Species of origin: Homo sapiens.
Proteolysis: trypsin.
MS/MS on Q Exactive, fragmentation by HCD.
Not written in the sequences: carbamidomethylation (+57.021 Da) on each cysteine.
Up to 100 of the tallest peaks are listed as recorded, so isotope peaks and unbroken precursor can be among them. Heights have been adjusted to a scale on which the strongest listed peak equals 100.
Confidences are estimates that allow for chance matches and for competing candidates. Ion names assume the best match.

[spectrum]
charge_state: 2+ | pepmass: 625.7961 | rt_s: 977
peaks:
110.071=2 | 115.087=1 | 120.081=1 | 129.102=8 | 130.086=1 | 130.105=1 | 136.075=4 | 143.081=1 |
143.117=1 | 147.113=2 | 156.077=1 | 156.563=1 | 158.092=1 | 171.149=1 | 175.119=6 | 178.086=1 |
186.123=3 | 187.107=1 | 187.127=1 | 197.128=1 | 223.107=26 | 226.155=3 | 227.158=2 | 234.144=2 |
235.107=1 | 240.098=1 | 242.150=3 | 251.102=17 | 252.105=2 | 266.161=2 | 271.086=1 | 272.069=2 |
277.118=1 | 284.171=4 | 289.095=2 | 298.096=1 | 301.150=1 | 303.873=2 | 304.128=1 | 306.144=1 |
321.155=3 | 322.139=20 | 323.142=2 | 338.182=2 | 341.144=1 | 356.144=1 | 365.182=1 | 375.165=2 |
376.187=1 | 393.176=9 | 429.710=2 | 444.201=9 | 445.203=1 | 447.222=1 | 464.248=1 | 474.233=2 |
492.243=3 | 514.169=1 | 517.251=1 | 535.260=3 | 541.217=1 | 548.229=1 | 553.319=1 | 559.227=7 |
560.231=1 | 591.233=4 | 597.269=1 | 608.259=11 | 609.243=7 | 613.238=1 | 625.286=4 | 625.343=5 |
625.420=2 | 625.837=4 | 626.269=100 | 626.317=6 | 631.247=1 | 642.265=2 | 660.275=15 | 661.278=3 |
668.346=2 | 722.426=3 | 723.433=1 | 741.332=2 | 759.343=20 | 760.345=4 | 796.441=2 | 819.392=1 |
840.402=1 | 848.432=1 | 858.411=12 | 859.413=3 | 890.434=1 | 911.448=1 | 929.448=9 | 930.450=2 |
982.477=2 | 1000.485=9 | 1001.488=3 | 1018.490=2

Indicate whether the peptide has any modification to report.
Yes, this peptide has deamidation on N8.

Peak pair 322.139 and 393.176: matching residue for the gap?
The match is alanine (A): gap 71.037, residue mass 71.037.

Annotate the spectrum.
imm. H at 110.071, internal AA-CO at 115.087, y1-H2O at 129.102, y1-NH3 at 130.086, y1-H2O isotope at 130.105, imm. Y at 136.075, internal AA at 143.081, y1 at 147.113, a2 at 223.107, internal YA at 235.107, internal AAV at 242.150, b2 at 251.102, b2 isotope at 252.105, y2-H2O at 266.161, y2 at 284.171, internal CH at 298.096, b3-H2O at 304.128, internal YAA at 306.144, b3 at 322.139, b3 isotope at 323.142, a4 at 365.182, b4-H2O at 375.165, b4 at 393.176, y7 2+ at 429.710, y3 at 444.201, y3 isotope at 445.203, a5 at 464.248, b5-H2O at 474.233, b5 at 492.243, internal TN(deam)CH at 514.169, y4-H2O at 541.217, y4 at 559.227, y4 isotope at 560.231, y5-H2O at 642.265, y5 at 660.275, y5 isotope at 661.278, y6-H2O at 741.332, y6 at 759.343, y6 isotope at 760.345, y7-H2O at 840.402, y7 at 858.411, y7 isotope at 859.413, y8 at 929.448, y8 isotope at 930.450, y9-H2O at 982.477, y9 at 1000.485, y9 isotope at 1001.488

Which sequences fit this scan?
SYAAVVTN(deam)CHK
Posterior probability: 99%
Lower-ranked matches: n/a

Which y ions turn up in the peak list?
y1, y2, y3, y4, y5, y6, y7, y8 and y9.

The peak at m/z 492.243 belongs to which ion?
m/z 492.243 = b5; the first 5 residues (SYAAV), charge 1+.

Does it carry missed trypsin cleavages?
Zero missed sites.

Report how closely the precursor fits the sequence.
By calculation the m/z is 625.7953, which means an error of +1.2 ppm.